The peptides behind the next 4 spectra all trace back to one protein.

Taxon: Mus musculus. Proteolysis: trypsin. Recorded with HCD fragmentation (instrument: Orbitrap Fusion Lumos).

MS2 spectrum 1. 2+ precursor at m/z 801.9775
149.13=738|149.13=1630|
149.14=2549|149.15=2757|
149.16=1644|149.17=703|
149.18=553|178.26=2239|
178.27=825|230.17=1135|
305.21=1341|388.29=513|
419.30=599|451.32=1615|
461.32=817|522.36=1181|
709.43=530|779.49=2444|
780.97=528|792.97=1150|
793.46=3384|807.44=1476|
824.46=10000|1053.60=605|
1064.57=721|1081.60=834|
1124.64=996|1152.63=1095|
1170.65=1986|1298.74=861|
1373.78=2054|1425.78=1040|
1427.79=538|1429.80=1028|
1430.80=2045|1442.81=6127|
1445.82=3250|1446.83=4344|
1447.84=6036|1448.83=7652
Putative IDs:
1. [+304.2071]-RTFDSAVAK[+304.2071], 99%
Peaks accounted for: y1+ at 451.32; y2+ at 522.36; y5+ at 779.49; b1+ at 461.32; b3+ at 709.43; b4+ at 824.46; b7+ at 1081.60; b8+ at 1152.63; y8-H2O+ at 1124.64; b4-NH3+ at 807.44; b7-NH3+ at 1064.57; a7+ at 1053.60; p-H2O++ at 792.97; p-NH3++ at 793.46; intact tag at 305.21

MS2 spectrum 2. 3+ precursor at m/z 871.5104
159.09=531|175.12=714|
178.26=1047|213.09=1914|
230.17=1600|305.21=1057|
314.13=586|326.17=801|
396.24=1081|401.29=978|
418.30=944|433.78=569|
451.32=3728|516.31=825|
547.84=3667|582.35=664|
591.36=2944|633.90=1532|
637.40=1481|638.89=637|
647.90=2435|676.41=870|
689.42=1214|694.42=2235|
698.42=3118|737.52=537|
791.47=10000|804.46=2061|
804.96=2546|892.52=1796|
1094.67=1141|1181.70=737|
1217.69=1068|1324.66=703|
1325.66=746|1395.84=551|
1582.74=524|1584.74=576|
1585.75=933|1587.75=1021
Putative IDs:
1. [+304.2071]-K[+304.2071]ELDSITPDITPGWK[+304.2071], 99%
Peaks accounted for: y1+ at 451.32; y2+ at 637.40; y3+ at 694.42; y4+ at 791.47; y4++ at 396.24; y5+ at 892.52; y8+ at 1217.69; b1+ at 737.52; b2++ at 433.78; b4+ at 1094.67; b4++ at 547.84; b5+ at 1181.70; b5++ at 591.36; b6++ at 647.90; b7+ at 1395.84; b7++ at 698.42; b9++ at 804.46; y3-H2O+ at 676.41; b5-H2O++ at 582.35; b6-H2O++ at 638.89; b7-H2O++ at 689.42; int PD at 213.09; int TPD at 314.13; int PDI at 326.17; Imm-W at 159.09; intact tag at 305.21; b9++ 13C at 804.96

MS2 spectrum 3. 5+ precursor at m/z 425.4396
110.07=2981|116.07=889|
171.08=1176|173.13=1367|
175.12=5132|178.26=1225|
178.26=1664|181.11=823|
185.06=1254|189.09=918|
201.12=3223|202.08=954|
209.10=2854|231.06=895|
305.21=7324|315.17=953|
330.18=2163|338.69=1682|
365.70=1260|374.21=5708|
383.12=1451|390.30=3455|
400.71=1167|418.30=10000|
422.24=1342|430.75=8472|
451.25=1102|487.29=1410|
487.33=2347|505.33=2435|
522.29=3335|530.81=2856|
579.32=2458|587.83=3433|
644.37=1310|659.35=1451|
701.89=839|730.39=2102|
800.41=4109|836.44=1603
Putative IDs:
1. [+304.2071]-LSTDDLNSLIAHAHRR, 99%
Peaks accounted for: y1+ at 175.12; y5++ at 338.69; y6++ at 374.21; y7++ at 430.75; y8++ at 487.29; y9++ at 530.81; y10++ at 587.83; y11++ at 644.37; y12++ at 701.89; b1+ at 418.30; b2+ at 505.33; b5+ at 836.44; y3-NH3+ at 451.25; y4-NH3+ at 522.29; y5-NH3+ at 659.35; y5-NH3++ at 330.18; y6-NH3+ at 730.39; y6-NH3++ at 365.70; y7-NH3++ at 422.24; y10-NH3++ at 579.32; a1+ at 390.30; int ST-H2O at 171.08; int SL-CO at 173.13; int AH-CO at 181.11; int ST at 189.09; int SL at 201.12; int NS at 202.08; int AH at 209.10; int DD at 231.06; int LNS at 315.17; Imm-H at 110.07; intact tag at 305.21

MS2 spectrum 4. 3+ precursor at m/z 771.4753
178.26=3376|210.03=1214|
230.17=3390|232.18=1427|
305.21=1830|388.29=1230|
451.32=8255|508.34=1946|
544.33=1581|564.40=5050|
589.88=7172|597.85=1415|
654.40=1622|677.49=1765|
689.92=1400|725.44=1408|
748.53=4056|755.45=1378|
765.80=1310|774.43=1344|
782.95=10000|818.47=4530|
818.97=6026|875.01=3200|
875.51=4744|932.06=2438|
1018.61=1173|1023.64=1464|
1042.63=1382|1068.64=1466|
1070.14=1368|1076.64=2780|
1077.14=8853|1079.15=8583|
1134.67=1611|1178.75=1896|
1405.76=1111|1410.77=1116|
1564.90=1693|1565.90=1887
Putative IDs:
1. [+304.2071]-RK[+304.2071]AVDEAADALLK[+304.2071], 99%
Peaks accounted for: y1+ at 451.32; y2+ at 564.40; y3+ at 677.49; y4+ at 748.53; y8+ at 1134.67; b5+ at 1178.75; b5++ at 589.88; b6++ at 654.40; b7++ at 689.92; b8++ at 725.44; b9+ at 1564.90; b9++ at 782.95; b10++ at 818.47; b11++ at 875.01; b9-NH3++ at 774.43; p-NH3+++ at 765.80; intact tag at 305.21; b10++ 13C at 818.97; b11++ 13C at 875.51; b9+ 13C at 1565.90

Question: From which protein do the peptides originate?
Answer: MICOS complex subunit Mic60 (Immt, Q8CAQ8).

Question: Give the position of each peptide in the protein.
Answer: RKAVDEAADALLK (284-296), KELDSITPDITPGWK (370-384), LSTDDLNSLIAHAHRR (395-410), RTFDSAVAK (442-450).

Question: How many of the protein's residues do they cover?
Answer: Of 757 residues, they cover 53 (7%).